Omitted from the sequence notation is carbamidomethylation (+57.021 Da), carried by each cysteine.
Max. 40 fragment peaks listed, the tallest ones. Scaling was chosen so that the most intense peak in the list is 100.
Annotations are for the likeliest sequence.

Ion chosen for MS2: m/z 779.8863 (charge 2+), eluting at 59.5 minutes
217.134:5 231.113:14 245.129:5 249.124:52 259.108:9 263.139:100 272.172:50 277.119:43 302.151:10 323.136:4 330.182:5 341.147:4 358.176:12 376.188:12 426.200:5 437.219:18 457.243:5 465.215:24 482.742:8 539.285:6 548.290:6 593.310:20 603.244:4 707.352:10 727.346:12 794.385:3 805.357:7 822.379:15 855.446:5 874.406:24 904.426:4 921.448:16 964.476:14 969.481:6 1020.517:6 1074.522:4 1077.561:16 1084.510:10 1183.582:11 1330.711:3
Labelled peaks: 263.139 -> y2 | 426.200 -> y3 | 727.346 -> y6 | 855.446 -> y7 | 969.481 -> y8 | 1084.510 -> y9 | 1183.582 -> y10 | 277.119 -> b2 | 376.188 -> b3 | 245.129 -> y2-H2O | 465.215 -> y4-H2O | 259.108 -> b2-H2O | 358.176 -> b3-H2O | 457.243 -> b4-H2O | 249.124 -> a2 | 302.151 -> int PFG
Match: EFVVDNKPFGYPF - 0.99
PTMs: none
Chemical formula: C77H103N15O20
Bonds covered: 8 of 12
Source protein: Arylphorin-like (LOC113516215, A0ABM3N0F0)
Location: 644-656
Observed mass: 1557.758 Da
Stretches of unproven order: E1-F2, P8-G10, P12-F13

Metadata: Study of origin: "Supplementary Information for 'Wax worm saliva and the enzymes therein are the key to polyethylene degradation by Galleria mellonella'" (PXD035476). Origin (species): Galleria mellonella. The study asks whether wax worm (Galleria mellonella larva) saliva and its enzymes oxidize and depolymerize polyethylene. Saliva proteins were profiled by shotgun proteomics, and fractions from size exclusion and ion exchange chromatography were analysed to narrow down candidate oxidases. Sample conditions: material: saliva; time: larva; medium: beeswax. Digestion: trypsin. These spectra were measured on Q Exactive HF.